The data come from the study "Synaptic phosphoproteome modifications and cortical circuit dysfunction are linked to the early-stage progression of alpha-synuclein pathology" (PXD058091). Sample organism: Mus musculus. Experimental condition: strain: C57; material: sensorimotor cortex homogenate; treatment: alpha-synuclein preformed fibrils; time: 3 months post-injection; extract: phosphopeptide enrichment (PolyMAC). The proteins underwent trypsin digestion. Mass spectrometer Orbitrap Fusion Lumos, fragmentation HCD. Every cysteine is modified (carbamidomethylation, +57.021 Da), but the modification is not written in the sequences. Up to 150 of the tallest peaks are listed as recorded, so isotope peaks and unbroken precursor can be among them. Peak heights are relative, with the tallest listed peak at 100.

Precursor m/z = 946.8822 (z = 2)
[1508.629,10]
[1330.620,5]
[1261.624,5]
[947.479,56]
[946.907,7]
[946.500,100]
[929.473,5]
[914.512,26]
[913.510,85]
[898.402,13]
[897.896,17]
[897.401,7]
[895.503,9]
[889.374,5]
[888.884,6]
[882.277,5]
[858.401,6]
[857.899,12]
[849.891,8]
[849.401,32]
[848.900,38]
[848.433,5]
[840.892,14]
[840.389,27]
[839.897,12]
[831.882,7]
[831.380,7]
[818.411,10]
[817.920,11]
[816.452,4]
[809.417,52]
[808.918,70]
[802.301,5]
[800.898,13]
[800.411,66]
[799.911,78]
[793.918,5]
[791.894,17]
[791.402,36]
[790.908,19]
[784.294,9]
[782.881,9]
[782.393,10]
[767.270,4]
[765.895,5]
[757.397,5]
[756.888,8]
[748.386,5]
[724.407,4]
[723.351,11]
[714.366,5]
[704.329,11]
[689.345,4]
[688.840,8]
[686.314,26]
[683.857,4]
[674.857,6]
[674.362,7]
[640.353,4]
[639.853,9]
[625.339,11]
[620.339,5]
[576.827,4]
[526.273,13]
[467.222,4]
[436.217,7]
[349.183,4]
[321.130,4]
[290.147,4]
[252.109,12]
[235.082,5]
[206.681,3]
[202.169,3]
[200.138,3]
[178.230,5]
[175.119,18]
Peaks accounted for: 175.119 -> y1, 235.082 -> b2-17, 252.109 -> b2, 321.130 -> b3-98, 349.183 -> y3, 436.217 -> y4, 576.827 -> y11-98^2+, 620.339 -> y6, 688.840 -> y13-98^2+, 689.345 -> y13-98^2+ isotope, 816.452 -> y8, 895.503 -> y9-18, 897.896 -> precursor-98^2+, 898.402 -> precursor-98^2+ isotope, 913.510 -> y9, 914.512 -> y9 isotope
Sequence: NHS(ph)GS(ph)RT(ph)PPVALSSSR
Confidence: 99%
PTMs: phosphorylation on S3, phosphorylation on S5 and phosphorylation on T7
Elemental formula: C67H116N25O33P3
Monoisotopic mass: 1891.7380 Da
Share of listed intensity explained: 19%
Bonds covered: 7 of 15
Protein's organism: Mus musculus
Precursor neutral mass: 1891.750 Da
Residues whose order the peaks leave open: N1-H2, S3-T7, P9-V10, A11-L12